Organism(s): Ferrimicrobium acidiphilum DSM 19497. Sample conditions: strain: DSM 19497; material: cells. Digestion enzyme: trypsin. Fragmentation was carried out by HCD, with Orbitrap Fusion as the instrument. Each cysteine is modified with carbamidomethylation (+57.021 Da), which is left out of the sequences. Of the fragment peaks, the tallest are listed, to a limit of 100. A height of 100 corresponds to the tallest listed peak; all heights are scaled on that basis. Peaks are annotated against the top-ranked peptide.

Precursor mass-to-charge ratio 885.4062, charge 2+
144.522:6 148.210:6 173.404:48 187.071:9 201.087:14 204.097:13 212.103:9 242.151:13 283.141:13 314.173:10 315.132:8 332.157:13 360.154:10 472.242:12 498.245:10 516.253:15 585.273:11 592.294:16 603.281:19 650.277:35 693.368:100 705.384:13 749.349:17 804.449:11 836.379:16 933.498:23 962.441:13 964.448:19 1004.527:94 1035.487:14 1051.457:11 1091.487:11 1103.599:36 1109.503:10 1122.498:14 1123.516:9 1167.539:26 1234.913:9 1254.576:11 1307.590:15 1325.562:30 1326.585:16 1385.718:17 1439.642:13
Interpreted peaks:
b12	1325.562
y10	1167.539
b6	603.281
y12-H2O	1307.590
b5	516.253
b2	201.087
b9	962.441
y2	204.097
y3	332.157
y13-NH3	1439.642
y11	1254.576
b10-H2O	1091.487
b6-H2O	585.273
internal-PFD	360.154
b5-H2O	498.245
b3	314.173
b10	1109.503
y2-NH3	187.071
y3-NH3	315.132
Possible identities:
1. EALMASPFDFSELQAN: confident
Modified residues: none
Elemental formula: C78H116N18O27S
Calculated mass: 1768.7978 Da
Matched intensity: 31%
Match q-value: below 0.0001
From protein: DNA topoisomerase (ATP-hydrolyzing) (gyrA, A0A0D8FTI6)
Position in protein: 412-427
Measured neutral mass: 1768.798 Da
Termini: one end was not made by the enzyme
Residues whose order the peaks leave open: E1-A2, M4-A5, P7-D9, S11-E12, A15-N16